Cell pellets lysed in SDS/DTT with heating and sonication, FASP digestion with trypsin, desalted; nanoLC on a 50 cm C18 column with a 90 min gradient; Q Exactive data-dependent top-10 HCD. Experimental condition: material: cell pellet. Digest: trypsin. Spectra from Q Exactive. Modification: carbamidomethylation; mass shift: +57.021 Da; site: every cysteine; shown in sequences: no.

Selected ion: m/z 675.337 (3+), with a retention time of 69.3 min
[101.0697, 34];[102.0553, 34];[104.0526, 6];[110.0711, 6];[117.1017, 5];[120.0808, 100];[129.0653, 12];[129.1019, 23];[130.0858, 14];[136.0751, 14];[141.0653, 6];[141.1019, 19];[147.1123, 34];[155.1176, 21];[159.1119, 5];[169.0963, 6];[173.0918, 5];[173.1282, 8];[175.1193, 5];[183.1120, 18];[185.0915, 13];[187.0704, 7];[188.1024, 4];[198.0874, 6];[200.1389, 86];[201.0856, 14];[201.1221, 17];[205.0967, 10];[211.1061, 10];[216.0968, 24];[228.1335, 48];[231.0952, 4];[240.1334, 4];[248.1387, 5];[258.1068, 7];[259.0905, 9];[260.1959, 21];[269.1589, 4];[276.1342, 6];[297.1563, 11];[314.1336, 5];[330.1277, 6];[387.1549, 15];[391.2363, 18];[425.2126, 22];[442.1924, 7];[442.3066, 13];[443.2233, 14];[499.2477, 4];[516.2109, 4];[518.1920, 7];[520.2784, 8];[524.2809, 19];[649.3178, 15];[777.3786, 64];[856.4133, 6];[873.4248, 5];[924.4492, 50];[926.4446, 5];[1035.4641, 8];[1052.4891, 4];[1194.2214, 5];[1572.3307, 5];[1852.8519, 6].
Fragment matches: immonium Q = 101.0697, immonium E = 102.0553, immonium M = 104.0526, immonium F = 120.0808, int(GA) = 129.0653, y1-H2O = 129.1019, y1-NH3 = 130.0858, y1 = 147.1123, int(AE-CO) = 173.0918, int(TV-CO) = 173.1282, int(TV-H2O) = 183.1120, int(NT-CO) = 188.1024, int(NT-H2O) = 198.0874, a2 = 200.1389, int(AE) = 201.0856, int(TV) = 201.1221, int(FG) = 205.0967, b2-NH3 = 211.1061, int(NT) = 216.0968, b2 = 228.1335, int(TE) = 231.0952, int(QF-CO) = 248.1387, int(GAE) = 258.1068, int(EE) = 259.0905, y2 = 260.1959, int(QF) = 276.1342, int(AEE) = 330.1277, y3 = 391.2363, b4-H2O = 425.2126, b4 = 443.2233, y4 = 520.2784, b5-H2O = 524.2809, y5 = 649.3178, y7 = 777.3786, b8 = 873.4248, y8 = 924.4492
Proposed peptides:
- NINTVTTEVQFGAEEMLK (prob. 0.99)
PTMs: none | Formula: C87H142N22O31S | Calculated monoisotopic mass: 2022.9932 Da | Intensity explained: 78% | Backbone bonds with an ion: 10 of 17 | From protein: Methyl-accepting chemotaxis protein (HMPREF9195_02195, A0AA87NPN1) | Location: 623-640 | Order not shown by the fragments: N1-I2, N3-T4, V5-E8, V9-Q10, G12-A13